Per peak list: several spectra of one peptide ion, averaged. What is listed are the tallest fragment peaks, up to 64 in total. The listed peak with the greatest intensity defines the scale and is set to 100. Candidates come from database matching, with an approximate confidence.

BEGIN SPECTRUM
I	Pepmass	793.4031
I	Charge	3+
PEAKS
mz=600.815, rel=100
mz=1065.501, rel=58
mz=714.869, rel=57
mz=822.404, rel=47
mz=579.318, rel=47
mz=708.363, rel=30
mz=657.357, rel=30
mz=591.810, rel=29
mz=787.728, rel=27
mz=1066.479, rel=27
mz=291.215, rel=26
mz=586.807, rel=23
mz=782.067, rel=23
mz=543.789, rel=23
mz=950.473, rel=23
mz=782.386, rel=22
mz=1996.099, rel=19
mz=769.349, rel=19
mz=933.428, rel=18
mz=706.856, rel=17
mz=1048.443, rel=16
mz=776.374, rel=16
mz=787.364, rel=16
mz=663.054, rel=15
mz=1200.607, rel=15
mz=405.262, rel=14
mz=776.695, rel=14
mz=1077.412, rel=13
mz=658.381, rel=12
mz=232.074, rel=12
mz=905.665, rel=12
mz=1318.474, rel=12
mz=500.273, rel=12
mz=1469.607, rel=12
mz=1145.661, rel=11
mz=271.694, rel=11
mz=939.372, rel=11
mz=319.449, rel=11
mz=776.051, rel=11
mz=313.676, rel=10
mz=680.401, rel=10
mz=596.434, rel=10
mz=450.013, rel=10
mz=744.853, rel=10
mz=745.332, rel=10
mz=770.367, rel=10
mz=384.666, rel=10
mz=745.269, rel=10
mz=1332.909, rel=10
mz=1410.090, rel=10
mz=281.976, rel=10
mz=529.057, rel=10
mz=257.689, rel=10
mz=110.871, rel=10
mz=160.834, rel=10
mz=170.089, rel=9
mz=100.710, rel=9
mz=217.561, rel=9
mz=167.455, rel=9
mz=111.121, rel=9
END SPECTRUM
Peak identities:
- y1 +K(itraq4), 291.22
- y2 +N, 405.26
- y4 +SS, 579.32
- y5 +E, 708.36
- y6 +N, 822.40
- y7 +Q, 950.47
- y8 +D, 1065.50
- b6 2+, 500.27
- b7 2+ +S, 543.79
- b8 +N, 1200.61
- b8 2+, 600.82
- b9 2+ +I, 657.36
- b10 2+ +D, 714.87
- y7-NH3, 933.43
- y8-NH3, 1048.44
- b8-H2O 2+, 591.81
- b11-NH3 2+, 770.37
- precursor-NH3 3+, 787.73
Peptide call: (itraq4)-K(itraq4)FFSSNSNIDQNESSNK(itraq4) - 0.99
Mods: an iTRAQ 4-plex tag on the N-terminus, an iTRAQ 4-plex tag on K1 and an iTRAQ 4-plex tag on K17
Calculated monoisotopic mass: 2377.1875 Da
Share of listed intensity explained: 52%
Residues whose order the peaks leave open: K1-N6

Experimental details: Sample organism: Plasmodium falciparum. Spectra were acquired by HCD fragmentation.